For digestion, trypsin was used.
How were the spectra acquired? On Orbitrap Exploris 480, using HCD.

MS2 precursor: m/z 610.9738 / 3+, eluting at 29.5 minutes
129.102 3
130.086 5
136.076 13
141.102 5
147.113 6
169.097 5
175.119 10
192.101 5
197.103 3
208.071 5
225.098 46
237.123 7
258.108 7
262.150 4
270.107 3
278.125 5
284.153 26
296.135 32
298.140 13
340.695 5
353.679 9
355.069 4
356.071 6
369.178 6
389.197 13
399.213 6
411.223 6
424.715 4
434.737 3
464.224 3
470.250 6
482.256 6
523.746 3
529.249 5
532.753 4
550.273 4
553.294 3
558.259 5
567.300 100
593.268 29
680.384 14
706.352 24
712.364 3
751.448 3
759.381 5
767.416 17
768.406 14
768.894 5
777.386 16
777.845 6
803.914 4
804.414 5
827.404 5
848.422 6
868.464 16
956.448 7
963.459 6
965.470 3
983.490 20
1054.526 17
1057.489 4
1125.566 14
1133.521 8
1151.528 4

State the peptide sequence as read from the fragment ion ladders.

The 3+ precursor at m/z 610.9738 corresponds to a neutral mass of 1829.900 Da.

Starting from water plus a proton (19.018), the y series reads from the C-terminus:
y1 175.119: +156.101 = R
y2 262.150: +87.031 = S
y3 399.213: +137.063 = H
y4 470.250: +71.037 = A
y5 567.300: +97.050 = P
y6 680.384: +113.084 = L/I
y7 767.416: +87.032 = S
y8 868.464: +101.048 = T
y9 983.490: +115.026 = D
y10 1054.526: +71.036 = A
y11 1125.566: +71.040 = A
Whole peptide (MH+) minus the last y ion: 705.34 = residues left unassigned

Starting from a proton (1.007), the b series reads from the N-terminus:
b2 225.098: +224.091 = a gap (could be H + S, in either order)
b3 296.135: +71.037 = A
b5 464.224: +168.089 = a gap (could be A + P, in either order)
b6 593.268: +129.044 = E
b7 706.352: +113.084 = L/I
b8 777.386: +71.034 = A
b9 848.422: +71.036 = A
b10 963.459: +115.037 = D
b12 1151.528: +188.069 = a gap (could be G + M, or S + T, in either order)

Putting the steps together: [224.091]A[168.089]ELAADTSLPAHSR. This is not a full sequence. L stands for leucine or isoleucine, which have the same mass.

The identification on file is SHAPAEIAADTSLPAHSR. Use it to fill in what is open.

Gap 224.091 -> SH (224.091)
Gap 168.089 -> PA (168.090)
Peptide mass: 1829.902 Da (calculated).

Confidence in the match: 99%
Annotation: {"int AP-CO": 141.102, "int AP": 169.097, "y1+": 175.119, "a2+": 197.103, "b2+": 225.098, "int AAD": 258.108, "y2+": 262.150, "b3-H2O+": 278.125, "y5++": 284.153, "b3+": 296.135, "int PAE": 298.140, "y6++": 340.695, "b7++": 353.679, "int APAE": 369.178, "b8++": 389.197, "y3+": 399.213, "int PAEI": 411.223, "b9++": 424.715, "y8++": 434.737, "b5+": 464.224, "y4+": 470.250, "b11-H2O++": 523.746, "b11++": 532.753, "y5-NH3+": 550.273, "int PAEIAA": 553.294, "y5+": 567.300, "b6+": 593.268, "y6+": 680.384, "b7+": 706.352, "b8-H2O+": 759.381, "y7+": 767.416, "b8+": 777.386, "y16++": 803.914, "y16++ iso1": 804.414, "b9+": 848.422, "y8+": 868.464, "b10+": 963.459, "y9-H2O+": 965.470, "y9+": 983.490, "y10+": 1054.526, "y11+": 1125.566, "b12-H2O+": 1133.521, "b12+": 1151.528}